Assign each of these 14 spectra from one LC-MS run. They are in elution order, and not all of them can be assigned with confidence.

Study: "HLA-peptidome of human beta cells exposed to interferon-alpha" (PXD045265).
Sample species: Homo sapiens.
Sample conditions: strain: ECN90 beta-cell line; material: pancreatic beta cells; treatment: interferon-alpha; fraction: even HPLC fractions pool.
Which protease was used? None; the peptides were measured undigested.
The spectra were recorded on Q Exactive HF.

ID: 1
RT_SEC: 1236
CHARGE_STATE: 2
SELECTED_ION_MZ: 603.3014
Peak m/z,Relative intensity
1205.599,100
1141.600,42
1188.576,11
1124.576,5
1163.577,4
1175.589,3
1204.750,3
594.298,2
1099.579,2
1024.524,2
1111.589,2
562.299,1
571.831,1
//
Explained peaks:
1024.524  b8+
594.298  precursor-H2O++
1205.599  precursor+
ID: RRSRSPM[+15.9949]HY
Confidence: about even, 45%

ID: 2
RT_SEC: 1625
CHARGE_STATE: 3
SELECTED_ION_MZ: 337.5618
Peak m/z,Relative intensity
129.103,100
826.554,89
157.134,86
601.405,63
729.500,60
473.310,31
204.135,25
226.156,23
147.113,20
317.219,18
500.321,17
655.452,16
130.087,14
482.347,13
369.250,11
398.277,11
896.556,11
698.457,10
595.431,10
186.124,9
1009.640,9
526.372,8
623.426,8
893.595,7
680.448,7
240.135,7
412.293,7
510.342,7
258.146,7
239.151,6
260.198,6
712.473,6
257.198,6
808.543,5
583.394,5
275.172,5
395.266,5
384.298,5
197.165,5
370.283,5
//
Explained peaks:
147.113  y1+ +K
275.172  y2+ +Q
500.321  y4+ +PK
712.473  y6+ +IV
412.293  b4+
129.103  y1-H2O+
130.087  y1-NH3+
258.146  y2-NH3+
395.266  b4-NH3+
384.298  a4+
ID: KLGIVPKQK
Confidence: highly likely, 90%
Elemental formula: C47H87N13O11
Error: -1.2 ppm
Looks chimeric with: ALPKKGVLGK (3+), giving y2+ 204.135, y3+ 317.219, y5+ 473.310, y6+ 601.405, y7+ 729.500, y8+ 826.554

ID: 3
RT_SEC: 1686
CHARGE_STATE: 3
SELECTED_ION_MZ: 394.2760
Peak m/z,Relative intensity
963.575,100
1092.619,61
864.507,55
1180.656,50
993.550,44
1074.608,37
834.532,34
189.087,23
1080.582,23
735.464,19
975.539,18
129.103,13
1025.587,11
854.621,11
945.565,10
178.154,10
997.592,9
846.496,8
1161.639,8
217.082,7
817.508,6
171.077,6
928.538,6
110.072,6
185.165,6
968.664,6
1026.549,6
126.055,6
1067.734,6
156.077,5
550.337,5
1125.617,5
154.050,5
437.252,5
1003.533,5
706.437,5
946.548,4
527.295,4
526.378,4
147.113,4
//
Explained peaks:
147.113  y1+ +K
854.621  y7+
968.664  y8+ +N
1067.734  y9+ +V
129.103  y1-H2O+
185.165  a2+
ID: LVNPKKIIKK
Confidence: more likely than not, 65%

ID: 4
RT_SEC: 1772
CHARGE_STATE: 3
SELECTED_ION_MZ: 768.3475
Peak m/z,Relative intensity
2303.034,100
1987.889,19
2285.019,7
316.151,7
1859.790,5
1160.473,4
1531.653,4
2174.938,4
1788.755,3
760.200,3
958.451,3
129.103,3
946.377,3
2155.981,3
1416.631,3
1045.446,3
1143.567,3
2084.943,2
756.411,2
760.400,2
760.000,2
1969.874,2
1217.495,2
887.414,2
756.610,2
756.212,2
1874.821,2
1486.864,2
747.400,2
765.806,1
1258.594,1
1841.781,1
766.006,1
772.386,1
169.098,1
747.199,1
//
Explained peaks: no assignments
ID: no peptide assigned

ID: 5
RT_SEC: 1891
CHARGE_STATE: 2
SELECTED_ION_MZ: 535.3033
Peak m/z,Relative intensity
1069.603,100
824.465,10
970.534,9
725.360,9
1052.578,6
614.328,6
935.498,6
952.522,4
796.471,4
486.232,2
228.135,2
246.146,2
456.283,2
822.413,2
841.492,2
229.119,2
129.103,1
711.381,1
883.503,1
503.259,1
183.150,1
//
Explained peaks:
246.146  y2+ +QV
456.283  y4+ +PI
614.328  b5+
711.381  b6+ +P
824.465  b7+ +I
952.522  b8+ +Q
228.135  y2-H2O+
229.119  y2-NH3+
935.498  b8-NH3+
796.471  a7+
1069.603  precursor+
ID: RLTQDPIQV
Confidence: highly likely, 90%
Elemental formula: C46H80N14O15
Error: -0.7 ppm

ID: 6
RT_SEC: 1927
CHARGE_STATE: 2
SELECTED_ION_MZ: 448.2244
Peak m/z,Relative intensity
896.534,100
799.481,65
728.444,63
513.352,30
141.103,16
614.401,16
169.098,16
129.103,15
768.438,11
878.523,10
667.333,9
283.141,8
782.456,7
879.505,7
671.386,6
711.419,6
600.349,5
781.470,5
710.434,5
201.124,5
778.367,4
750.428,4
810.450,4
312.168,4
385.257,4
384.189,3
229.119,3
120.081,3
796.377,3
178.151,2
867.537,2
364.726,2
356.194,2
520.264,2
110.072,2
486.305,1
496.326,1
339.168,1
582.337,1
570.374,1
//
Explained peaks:
312.168  y3+ +HGV
520.264  y5+ +AH
667.333  y6+ +F
796.377  y7+ +E
229.119  b2+ +VE
778.367  b7+
201.124  a2+
110.072  Imm-H
120.081  Imm-F
ID: VEFAHHGV
Confidence: highly likely, 85%
Elemental formula: C41H58N12O11
Error: -0.6 ppm

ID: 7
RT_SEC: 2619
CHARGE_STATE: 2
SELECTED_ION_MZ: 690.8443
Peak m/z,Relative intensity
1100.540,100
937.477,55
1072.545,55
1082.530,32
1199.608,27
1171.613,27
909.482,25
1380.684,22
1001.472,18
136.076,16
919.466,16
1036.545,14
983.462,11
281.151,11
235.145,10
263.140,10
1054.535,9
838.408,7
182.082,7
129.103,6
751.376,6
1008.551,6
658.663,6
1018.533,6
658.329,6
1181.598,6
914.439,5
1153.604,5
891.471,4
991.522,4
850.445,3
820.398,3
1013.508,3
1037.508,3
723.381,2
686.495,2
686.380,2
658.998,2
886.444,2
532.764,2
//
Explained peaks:
182.082  y1+ +Y
281.151  y2+ +V
751.376  b6+
838.408  b7+ +S
937.477  b8+ +V
1100.540  b9+ +Y
1199.608  b10+ +V
263.140  y2-H2O+
820.398  b7-H2O+
919.466  b8-H2O+
1082.530  b9-H2O+
1181.598  b10-H2O+
723.381  a6+
909.482  a8+
1072.545  a9+
1171.613  a10+
1380.684  precursor+
136.076  Imm-Y
ID: SRKESYSVYVY
Confidence: almost certain, 98%
Elemental formula: C63H93N15O20
Error: +1.4 ppm

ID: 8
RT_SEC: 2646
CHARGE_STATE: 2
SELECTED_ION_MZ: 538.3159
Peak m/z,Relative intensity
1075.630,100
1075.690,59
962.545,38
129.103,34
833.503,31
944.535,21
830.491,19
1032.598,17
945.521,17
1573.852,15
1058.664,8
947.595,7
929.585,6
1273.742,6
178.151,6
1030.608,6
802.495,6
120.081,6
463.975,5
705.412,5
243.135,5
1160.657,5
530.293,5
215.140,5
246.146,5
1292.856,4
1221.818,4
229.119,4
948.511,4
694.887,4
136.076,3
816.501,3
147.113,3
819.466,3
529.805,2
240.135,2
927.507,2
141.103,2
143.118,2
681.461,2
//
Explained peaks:
246.146  y2+ +NI
705.412  y6+
833.503  y7+ +K
962.545  y8+ +E
243.135  b2+ +IE
830.491  b7+
944.535  b8+ +N
229.119  y2-NH3+
945.521  y8-NH3+
927.507  b8-NH3+
215.140  a2+
802.495  a7+
529.805  precursor-NH3++
1075.630  precursor+
120.081  Imm-F
ID: IEKRFGVNI
Confidence: highly likely, 95%
Elemental formula: C49H82N14O13
Error: -1.2 ppm

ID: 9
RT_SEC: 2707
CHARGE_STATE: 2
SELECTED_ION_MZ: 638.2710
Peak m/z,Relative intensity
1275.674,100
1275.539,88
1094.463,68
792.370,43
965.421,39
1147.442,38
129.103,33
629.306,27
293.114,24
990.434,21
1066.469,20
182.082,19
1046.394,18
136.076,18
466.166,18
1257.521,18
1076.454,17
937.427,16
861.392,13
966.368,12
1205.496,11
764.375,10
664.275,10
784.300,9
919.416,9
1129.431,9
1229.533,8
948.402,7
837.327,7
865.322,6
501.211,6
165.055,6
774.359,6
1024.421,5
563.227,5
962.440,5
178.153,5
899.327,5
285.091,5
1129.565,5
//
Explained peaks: no assignments
ID: none found

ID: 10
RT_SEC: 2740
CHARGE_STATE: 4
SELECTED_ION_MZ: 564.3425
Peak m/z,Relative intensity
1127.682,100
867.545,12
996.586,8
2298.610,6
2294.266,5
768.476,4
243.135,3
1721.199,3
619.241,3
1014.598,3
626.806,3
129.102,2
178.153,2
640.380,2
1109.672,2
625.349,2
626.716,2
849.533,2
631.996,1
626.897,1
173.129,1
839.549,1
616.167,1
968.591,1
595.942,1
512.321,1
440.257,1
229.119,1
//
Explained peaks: no assignments
ID: no confident match

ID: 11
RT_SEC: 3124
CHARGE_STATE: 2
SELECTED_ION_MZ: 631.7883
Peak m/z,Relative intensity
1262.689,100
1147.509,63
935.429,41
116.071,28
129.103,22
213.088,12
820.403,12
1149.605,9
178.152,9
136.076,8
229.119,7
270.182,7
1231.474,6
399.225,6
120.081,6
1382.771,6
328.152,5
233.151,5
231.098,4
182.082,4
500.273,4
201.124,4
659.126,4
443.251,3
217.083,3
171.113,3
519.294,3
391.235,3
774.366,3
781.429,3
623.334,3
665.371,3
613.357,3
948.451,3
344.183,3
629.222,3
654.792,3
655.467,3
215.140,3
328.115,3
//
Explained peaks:
116.071  y1+ +P
231.098  y2+ +D
328.152  y3+ +P
391.235  b3+ +KVY
519.294  b4+ +Q
820.403  b6+ +WD
935.429  b7+ +D
1147.509  b9+ +PD
213.088  y2-H2O+
344.183  b5-H2O++
328.115  int DDP
136.076  Imm-Y
ID: KVYQWDDPDP
Confidence: almost certain, 98%
Elemental formula: C58H79N13O19
Error: +0.4 ppm

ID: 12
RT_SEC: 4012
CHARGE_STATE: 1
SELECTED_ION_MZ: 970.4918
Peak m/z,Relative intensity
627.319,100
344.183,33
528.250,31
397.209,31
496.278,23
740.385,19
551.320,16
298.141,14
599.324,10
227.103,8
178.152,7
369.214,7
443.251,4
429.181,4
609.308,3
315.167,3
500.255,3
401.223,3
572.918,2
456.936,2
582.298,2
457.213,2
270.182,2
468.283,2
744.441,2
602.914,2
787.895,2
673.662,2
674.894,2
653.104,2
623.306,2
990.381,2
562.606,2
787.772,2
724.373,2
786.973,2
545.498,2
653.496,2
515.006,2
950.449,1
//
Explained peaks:
344.183  y3+ +PEV
443.251  y4+ +V
740.385  y7+ +PEA
457.213  b4+
528.250  b5+ +A
627.319  b6+ +V
724.373  b7+ +P
496.278  y5-H2O+
609.308  b6-H2O+
500.255  a5+
599.324  a6+
227.103  int PE
298.141  int PEA
397.209  int PEAV
429.181  int MPEA
623.306  int PEAVPE
ID: VMPEAVPEV
Confidence: highly likely, 95%
Elemental formula: C43H71N9O14S
Error: +0.4 ppm

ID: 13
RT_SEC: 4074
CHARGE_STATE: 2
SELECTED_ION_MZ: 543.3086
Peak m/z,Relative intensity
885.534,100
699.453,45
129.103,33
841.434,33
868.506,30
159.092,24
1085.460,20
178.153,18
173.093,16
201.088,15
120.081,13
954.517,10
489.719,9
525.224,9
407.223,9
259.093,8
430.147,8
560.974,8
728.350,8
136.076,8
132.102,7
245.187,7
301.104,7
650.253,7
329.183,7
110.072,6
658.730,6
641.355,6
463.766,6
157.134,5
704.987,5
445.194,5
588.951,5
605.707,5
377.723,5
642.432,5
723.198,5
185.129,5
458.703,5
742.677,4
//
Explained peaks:
132.102  y1+ +L
245.187  y2+ +L
642.432  y5+ +QRL
699.453  y6+ +G
885.534  y7+ +W
201.088  b2+ +AE
728.350  b6+
841.434  b7+ +L
954.517  b8+ +L
868.506  y7-NH3+
173.093  a2+
159.092  Imm-W
ID: AEWGQRLLL
Confidence: highly likely, 95%
Elemental formula: C50H80N14O13
Error: -0.3 ppm

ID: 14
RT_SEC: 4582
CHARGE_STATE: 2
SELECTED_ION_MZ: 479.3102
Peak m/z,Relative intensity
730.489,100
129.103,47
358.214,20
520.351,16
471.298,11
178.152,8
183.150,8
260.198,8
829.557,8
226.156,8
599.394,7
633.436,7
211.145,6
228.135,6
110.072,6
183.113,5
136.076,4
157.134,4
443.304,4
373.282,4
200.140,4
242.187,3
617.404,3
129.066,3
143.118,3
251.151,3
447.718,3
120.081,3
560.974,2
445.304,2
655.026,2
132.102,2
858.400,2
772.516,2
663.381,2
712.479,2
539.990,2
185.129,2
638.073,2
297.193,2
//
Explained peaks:
132.102  y1+ +L
260.198  y2+ +K
373.282  y3+ +I
520.351  y4+ +F
633.436  y5+ +I
730.489  y6+ +P
829.557  y7+ +V
129.066  b2+ +GA
228.135  b3+ +V
242.187  y2-H2O+
200.140  a3+
183.150  int PI-CO
211.145  int PI
358.214  int PIF
471.298  int PIFI
599.394  int PIFIK
120.081  Imm-F
ID: GAVPIFIKL
Confidence: almost certain, 99%
Elemental formula: C48H80N10O10
Error: -0.0 ppm